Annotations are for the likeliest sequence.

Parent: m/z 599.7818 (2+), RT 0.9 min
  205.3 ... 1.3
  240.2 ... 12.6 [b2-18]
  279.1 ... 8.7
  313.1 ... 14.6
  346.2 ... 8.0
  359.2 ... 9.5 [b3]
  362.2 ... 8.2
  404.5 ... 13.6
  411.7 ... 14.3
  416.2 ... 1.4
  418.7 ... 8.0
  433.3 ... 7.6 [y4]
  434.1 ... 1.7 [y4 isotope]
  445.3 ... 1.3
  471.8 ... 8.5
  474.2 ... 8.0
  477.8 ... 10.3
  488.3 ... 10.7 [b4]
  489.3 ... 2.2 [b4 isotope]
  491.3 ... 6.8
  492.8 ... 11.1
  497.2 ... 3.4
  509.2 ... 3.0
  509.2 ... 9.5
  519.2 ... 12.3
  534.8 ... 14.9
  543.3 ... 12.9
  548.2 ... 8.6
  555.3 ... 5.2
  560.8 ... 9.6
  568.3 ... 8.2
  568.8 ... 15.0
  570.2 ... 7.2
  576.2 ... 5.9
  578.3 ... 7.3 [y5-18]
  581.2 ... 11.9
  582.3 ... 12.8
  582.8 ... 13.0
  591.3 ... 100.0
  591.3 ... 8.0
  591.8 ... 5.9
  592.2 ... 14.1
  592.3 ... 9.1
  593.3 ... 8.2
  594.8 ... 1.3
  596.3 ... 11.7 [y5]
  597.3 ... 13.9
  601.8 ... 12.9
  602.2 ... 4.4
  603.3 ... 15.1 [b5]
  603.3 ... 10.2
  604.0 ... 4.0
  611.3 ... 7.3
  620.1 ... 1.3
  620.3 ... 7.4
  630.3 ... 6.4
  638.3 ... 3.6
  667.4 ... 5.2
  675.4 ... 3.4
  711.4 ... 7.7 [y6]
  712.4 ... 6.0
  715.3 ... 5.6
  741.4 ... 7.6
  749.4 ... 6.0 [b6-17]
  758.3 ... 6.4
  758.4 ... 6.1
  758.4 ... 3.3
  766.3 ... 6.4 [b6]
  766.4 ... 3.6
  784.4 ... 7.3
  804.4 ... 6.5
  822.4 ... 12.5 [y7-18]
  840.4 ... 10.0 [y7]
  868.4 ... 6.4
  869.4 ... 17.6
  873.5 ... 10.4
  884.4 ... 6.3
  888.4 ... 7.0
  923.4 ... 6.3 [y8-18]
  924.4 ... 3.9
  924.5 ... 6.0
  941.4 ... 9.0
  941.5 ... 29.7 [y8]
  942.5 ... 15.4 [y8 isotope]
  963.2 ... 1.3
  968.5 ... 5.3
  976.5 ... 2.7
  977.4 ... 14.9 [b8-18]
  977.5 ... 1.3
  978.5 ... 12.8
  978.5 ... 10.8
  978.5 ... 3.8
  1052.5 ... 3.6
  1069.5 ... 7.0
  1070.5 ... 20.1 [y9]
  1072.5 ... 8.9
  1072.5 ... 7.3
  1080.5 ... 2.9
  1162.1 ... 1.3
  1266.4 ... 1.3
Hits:
1. KETEDYTQGK (prob. 0.99)
Mods: none | Formula: C50H79N13O21 | Calculated mass: 1197.5513 Da | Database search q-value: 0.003 | Protein: Protein AST2 (AST2, P39945) | Residues: 288-297 | Species: Saccharomyces cerevisiae | Neutral mass: 1197.549 Da | Order not fixed by the main ion series: T7-K10

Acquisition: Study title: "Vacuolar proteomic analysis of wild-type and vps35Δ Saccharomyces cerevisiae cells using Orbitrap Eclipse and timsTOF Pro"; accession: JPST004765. Source species: Saccharomyces cerevisiae. Sample details: strain: BY4741; material: isolated vacuoles; genotype: vps35 deletion; time: stationary phase. Proteins were proteolysed with trypsin. Expect fragment mass errors of up to 0.5 m/z.